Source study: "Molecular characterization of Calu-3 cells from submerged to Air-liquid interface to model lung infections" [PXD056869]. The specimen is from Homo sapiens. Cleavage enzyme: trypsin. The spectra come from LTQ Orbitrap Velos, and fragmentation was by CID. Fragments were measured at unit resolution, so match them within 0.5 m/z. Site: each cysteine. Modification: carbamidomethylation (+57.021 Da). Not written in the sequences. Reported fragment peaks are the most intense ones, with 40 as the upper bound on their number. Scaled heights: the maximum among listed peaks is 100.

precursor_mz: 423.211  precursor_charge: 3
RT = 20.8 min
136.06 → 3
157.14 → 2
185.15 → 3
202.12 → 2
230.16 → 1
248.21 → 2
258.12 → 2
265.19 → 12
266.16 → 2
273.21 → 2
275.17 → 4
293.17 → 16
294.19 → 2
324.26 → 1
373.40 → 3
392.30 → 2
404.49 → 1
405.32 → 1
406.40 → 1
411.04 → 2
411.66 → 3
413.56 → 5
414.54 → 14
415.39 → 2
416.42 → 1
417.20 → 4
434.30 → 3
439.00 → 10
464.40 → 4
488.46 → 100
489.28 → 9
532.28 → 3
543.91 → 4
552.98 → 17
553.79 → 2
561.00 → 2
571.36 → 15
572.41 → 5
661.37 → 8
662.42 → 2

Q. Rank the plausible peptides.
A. YEVMAEQNRK (confidence 99%)

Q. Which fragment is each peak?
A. 373.40 (y6^2); 439.00 (y7^2); 488.46 (y8^2); 552.98 (y9^2); 293.17 (b2); 543.91 (y9-H2O^2); 275.17 (b2-H2O); 265.19 (a2)

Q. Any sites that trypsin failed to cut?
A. 1 missed, following R9.

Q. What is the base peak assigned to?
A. The m/z 488.46 peak is y8^2, meaning the last 8 residues (VMAEQNRK), charge 2+.

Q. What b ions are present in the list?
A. b2.

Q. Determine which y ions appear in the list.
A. y6, y7, y8 and y9.